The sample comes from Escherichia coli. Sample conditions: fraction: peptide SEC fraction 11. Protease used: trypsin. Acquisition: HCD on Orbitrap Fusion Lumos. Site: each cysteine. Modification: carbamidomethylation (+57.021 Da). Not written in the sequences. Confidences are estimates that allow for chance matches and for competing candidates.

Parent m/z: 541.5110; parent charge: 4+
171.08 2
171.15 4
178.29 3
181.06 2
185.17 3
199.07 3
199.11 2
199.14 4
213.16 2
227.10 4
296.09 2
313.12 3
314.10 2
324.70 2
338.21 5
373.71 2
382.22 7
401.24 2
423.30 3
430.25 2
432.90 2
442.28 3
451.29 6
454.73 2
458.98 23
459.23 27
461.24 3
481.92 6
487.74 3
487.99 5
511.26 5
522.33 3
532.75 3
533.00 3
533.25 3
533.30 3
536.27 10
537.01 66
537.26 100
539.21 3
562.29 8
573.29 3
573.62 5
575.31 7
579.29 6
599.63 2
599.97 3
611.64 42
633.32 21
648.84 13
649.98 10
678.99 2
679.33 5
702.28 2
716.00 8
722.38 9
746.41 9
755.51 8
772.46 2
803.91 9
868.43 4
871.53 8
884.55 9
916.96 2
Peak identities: b2-NH3 = 199.07 | internal PE-CO = 199.11 | internal PE = 227.10 | b3-H2O = 313.12 | b3-NH3 = 314.10 | y5++ = 324.70 | y6++ = 382.22 | y10+++ = 432.90 | y14++++ = 458.98 | y14++++ isotope = 459.23 | y11+++ = 481.92 | y15++++ = 487.74 | y15++++ isotope = 487.99 | y8++ = 511.26 | y12+++ = 536.27 | p-H2O++++ = 537.01 | p-NH3++++ = 537.26 | b5-H2O = 539.21 | y9++ = 575.31 | y13+++ = 579.29 | y14+++ = 611.64 | y10++ = 648.84 | y15+++ = 649.98 | y16+++ = 678.99 | y16+++ isotope = 679.33 | b6-H2O = 702.28 | y11++ = 722.38 | y12++ = 803.91 | y13++ = 868.43 | y14++ = 916.96
Top candidate: QSDPEYFFKEEDRLFGR
Reliability: almost certain
PTMs: none; Formula: C98H139N25O31; Monoisotopic mass: 2162.0069 Da; Precursor error: +3.7 ppm; Matched intensity: 72%; Bond coverage: 11 of 16; Source protein: Tyrosine--tRNA ligase (tyrS, P0AGK0); Residues: 391-407; Measured neutral mass: 2162.015 Da; Order not shown by the fragments: R13-R17